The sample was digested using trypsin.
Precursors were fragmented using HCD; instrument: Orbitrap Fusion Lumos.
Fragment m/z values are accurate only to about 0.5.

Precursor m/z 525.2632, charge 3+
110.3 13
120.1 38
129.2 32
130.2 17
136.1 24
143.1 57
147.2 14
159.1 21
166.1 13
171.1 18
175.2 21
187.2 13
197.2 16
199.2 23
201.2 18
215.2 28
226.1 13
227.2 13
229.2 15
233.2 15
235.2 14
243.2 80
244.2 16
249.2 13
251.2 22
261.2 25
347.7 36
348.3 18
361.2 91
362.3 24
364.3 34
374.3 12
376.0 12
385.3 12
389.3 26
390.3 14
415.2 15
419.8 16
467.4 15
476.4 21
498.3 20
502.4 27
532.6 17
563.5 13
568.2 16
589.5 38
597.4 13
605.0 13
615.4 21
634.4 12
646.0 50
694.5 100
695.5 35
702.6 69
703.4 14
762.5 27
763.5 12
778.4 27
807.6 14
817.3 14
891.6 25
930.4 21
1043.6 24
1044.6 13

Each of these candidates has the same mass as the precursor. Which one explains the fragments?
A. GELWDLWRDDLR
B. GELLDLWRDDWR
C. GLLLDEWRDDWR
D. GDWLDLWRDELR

Select C (GLLLDEWRDDWR).

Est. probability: 0.99
Assignments: 361.2 is y2, 702.6 is y10^2, 143.1 is a2, 646.0 is y9^2, 589.5 is y8^2, 362.3 is y2+i, 476.4 is y3, 175.2 is y1, 159.1 is W immonium, 171.1 is b2, 467.4 is y6^2, 374.3 is y5^2